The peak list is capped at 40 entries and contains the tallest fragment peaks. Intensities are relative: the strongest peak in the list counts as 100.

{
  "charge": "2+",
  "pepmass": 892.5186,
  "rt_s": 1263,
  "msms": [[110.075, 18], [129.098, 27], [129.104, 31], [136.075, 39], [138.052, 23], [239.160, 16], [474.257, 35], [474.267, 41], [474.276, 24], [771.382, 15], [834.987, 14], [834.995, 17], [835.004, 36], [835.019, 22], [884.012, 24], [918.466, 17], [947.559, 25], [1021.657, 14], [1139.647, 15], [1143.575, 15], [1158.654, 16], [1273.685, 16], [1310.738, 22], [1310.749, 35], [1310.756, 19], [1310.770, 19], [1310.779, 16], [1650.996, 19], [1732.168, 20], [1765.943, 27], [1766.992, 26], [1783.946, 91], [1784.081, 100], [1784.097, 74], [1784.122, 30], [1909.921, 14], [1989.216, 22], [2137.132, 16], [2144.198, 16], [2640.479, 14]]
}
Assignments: y4 474.267, y8 918.466, y11 1273.685, b11 1310.738, b14 1650.996, y7-H2O 771.382, y10-NH3 1143.575, prec-NH3++ 884.012
Peptide candidates:
#1 [Acetyl]-ALKRINKELSDLARD: fairly high
Chemical formula: C76H134N24O25
Calculated mass: 1782.9952 Da
Mass error: +15.4 ppm
Source protein: Ubiquitin-conjugating enzyme E2 D3 (UBE2D3, P61077)
Protein positions: 2-16
Organism: Homo sapiens
Order not fixed by the main ion series: A1-R4, I5-K7, E8-D11, L12-R14

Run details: Organism of origin: Homo sapiens. Sample details: run type: fraction series; strain: IHW09060; material: HLA-homozygous B lymphoblastoid cells; medium: RPMI with 15% fetal bovine serum and sodium pyruvate; extract: HLA-DQ-bound peptides (SPVL3 antibody affinity eluate); fraction: RP-HPLC fraction 24. Take into account that no protease digestion was applied to these peptides. The spectra were recorded on TripleTOF 5600.